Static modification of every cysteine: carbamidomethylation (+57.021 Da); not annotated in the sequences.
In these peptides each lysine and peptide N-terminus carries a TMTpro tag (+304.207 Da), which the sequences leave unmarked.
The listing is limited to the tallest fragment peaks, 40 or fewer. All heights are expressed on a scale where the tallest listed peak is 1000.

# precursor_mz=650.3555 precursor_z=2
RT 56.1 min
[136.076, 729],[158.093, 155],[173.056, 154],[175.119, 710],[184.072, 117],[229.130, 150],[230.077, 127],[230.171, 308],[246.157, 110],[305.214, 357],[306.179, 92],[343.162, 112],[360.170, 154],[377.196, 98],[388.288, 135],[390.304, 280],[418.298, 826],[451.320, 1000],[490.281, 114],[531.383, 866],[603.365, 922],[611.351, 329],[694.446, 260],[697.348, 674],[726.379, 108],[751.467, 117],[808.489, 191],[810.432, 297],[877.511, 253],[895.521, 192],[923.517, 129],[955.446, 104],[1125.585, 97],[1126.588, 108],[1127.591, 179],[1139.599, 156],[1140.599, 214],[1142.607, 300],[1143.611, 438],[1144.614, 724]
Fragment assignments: y1 +R at 175.119; y2 +A at 246.157; y3 +M at 377.196; y4 +I at 490.281; y5 +I at 603.365; b3 +YND at 697.348; b4 +I at 810.432; b5 +I at 923.517; b7 +MA at 1125.585; y1-NH3 at 158.093; y2-NH3 at 229.130; y3-NH3 at 360.170; a5 at 895.521; internal NDI at 343.162; imm Y at 136.076; whole tag at 305.214; b7 13C at 1126.588
Matches:
1. YNDIIMAR [very high]
Modifications: only the fixed ones
Calculated monoisotopic mass: 1298.6977 Da
Mass error: -1.0 ppm
Intensity explained: 41%
Observed mass: 1298.696 Da
Stretches of unproven order: Y1-D3

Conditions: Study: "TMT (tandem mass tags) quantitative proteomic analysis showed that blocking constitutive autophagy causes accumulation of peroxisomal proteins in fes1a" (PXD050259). Species of origin: Arabidopsis thaliana. Sample details: material: seedlings; medium: MS solid medium. enzyme=trypsin. Instrument: Q Exactive HF; fragmentation: HCD.